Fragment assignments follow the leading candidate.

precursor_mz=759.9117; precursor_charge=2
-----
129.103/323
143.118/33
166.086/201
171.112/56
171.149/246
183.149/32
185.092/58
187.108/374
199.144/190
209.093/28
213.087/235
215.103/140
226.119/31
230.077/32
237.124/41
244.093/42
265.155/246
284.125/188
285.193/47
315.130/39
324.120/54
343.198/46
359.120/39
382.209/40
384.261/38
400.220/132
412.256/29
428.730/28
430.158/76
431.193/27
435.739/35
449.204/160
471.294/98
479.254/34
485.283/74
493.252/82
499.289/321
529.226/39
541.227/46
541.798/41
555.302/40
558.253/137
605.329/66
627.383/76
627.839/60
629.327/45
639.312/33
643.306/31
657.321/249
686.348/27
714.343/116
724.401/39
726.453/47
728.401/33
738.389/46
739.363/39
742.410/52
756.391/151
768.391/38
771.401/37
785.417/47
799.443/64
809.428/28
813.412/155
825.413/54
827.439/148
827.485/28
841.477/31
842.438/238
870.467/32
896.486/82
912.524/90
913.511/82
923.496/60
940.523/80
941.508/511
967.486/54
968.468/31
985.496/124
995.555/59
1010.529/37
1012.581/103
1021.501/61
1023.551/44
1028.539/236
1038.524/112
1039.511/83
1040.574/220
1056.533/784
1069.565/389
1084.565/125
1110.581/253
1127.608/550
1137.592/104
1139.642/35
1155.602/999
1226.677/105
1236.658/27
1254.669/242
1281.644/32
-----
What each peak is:
166.086 y1
265.155 y2
215.103 b2
343.198 b3
400.220 b4
499.289 b5
627.383 b6
742.410 b7
428.730 b8++
985.496 b9
493.252 b9++
1056.533 b10
1155.602 b11
1254.669 b12
627.839 b12++
382.209 b4-H2O
724.401 b7-H2O
967.486 b9-H2O
968.468 b9-NH3
1038.524 b10-H2O
1039.511 b10-NH3
1137.592 b11-H2O
1236.658 b12-H2O
187.108 a2
471.294 a5
1028.539 a10
1127.608 a11
1226.677 a12
285.193 int(VKG)
315.130 int(NEA)
359.120 int(DNE)
384.261 int(VKGV)
430.158 int(DNEA)
Proposed sequence: DVKGVKDNEAVVVF (prob. 99%)
PTMs: none
Error: -0.1 ppm
Share of listed intensity explained: 47%
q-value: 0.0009
Measured neutral mass: 1517.809 Da
Order not fixed by the main ion series: D1-V2

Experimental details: The sample analysed here came from Caenorhabditis elegans. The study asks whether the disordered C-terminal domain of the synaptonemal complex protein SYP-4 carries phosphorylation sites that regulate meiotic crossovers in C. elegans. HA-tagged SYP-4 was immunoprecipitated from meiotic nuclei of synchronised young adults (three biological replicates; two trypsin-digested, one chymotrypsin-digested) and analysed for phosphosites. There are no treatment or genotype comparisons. Experimental condition: strain: syp-4::ha(ie29); gfp::cosa-1(meIs8); genotype: HA-tagged SYP-4, GFP-tagged COSA-1; material: meiotic nuclei from germline; time: young adult (48 hours after L1); medium: peptone-enriched nematode growth medium with E. coli OP50; treatment: bait: anti-HA antibody (SYP-4::HA); extract: anti-HA immunoprecipitation, in-gel digestion. Digestion was done with chymotrypsin.